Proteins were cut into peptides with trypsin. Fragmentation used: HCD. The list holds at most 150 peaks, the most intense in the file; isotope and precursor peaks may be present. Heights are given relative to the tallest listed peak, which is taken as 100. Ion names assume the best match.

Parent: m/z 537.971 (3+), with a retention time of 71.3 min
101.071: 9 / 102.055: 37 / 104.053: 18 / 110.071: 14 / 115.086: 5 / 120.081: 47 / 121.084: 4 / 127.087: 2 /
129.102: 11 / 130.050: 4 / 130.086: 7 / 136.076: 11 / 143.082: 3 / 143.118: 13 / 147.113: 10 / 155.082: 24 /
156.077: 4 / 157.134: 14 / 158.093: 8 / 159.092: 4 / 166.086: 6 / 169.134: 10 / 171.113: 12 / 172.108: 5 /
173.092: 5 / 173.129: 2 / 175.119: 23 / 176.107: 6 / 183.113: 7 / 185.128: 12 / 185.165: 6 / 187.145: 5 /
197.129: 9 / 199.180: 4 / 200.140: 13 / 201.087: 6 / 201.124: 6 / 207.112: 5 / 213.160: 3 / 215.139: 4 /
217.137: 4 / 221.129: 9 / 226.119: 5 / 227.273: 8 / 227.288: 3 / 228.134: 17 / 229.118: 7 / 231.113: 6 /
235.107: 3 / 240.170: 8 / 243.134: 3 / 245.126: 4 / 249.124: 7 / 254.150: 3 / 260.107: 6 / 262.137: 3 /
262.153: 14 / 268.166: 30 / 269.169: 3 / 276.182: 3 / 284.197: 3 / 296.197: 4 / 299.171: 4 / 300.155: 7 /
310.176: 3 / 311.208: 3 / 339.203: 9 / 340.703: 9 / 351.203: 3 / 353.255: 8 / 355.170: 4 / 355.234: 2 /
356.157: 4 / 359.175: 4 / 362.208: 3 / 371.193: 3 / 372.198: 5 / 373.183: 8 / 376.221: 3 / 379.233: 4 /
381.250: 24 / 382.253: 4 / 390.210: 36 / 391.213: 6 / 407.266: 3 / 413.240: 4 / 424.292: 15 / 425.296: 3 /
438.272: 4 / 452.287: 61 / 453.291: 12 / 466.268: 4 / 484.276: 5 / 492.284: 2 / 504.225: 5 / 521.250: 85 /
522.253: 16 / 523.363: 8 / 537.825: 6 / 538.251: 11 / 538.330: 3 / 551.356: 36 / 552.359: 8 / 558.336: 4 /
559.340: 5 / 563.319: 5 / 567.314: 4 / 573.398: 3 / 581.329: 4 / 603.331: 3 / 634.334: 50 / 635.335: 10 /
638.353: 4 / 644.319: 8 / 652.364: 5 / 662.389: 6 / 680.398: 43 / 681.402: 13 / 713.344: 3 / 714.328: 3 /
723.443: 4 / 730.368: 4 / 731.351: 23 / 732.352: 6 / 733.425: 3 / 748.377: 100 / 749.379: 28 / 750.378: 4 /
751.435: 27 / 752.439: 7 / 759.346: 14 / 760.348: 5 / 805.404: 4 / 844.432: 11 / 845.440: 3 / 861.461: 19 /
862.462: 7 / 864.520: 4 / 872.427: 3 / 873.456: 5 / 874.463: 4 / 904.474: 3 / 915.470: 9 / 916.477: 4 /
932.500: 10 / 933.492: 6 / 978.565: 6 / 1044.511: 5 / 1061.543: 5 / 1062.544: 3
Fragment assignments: y1+ +R (175.12), y2+ +S (262.15), y3+ +Q (390.21), y4+ +M (521.25), y5+ +L (634.33), y6+ +N (748.38), y7+ +L (861.46), y8+ +A (932.50), y9+ +E (1061.54), b2+ +PG (155.08), b3+ +I (268.17), b4+ +L (381.25), b5+ +A (452.29), b6+ +V (551.36), b7+ +E (680.40), b8+ +A (751.44), b9+ +L (864.52), b10+ +N (978.57), y1-NH3+ (158.09), y2-NH3+ (245.13), y3-H2O+ (372.20), y3-NH3+ (373.18), y4-NH3+ (504.23), y6-H2O+ (730.37), y6-NH3+ (731.35), y7-NH3+ (844.43), y8-NH3+ (915.47), y9-NH3+ (1044.51), b7-H2O+ (662.39), b8-H2O+ (733.43), a2+ (127.09), a3+ (240.17), a4+ (353.26), a5+ (424.29), a6+ (523.36), a8+ (723.44), int. GI-CO (143.12), int. LA-CO (157.13), int. GI (171.11), int. EA-CO (173.09), int. LA (185.13), int. LN-CO (200.14), int. EA (201.09), int. VE-CO (201.12), int. LN (228.13), int. VE (229.12), int. MQ (260.11), int. GIL (284.20), int. ALN (299.17), int. AVE (300.16), int. GILA (355.23), int. NLM (359.18), int. AVEA (371.19), int. LAVE (413.24), Q immonium (101.07), E immonium (102.06), M immonium (104.05), b3+ isotope (269.17), b4+ isotope (382.25), y3+ isotope (391.21), a5+ isotope (425.30), b5+ isotope (453.29), y4+ isotope (522.25), b6+ isotope (552.36), y5+ isotope (635.34), b7+ isotope (681.40), y6-NH3+ isotope (732.35), y6+ isotope (749.38), y6+ 2nd isotope (750.38), b8+ isotope (752.44), y7-NH3+ isotope (845.44), y7+ isotope (862.46), y8-NH3+ isotope (916.48), y9+ isotope (1062.54)
Best match: PGILAVEALNLMQSR (confidence 99%)
Modified residues: none
Theoretical neutral mass: 1610.8814 Da
Bond coverage: 13 of 14
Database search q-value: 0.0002
Observed mass: 1610.891 Da
Order taken from the database: P1-G2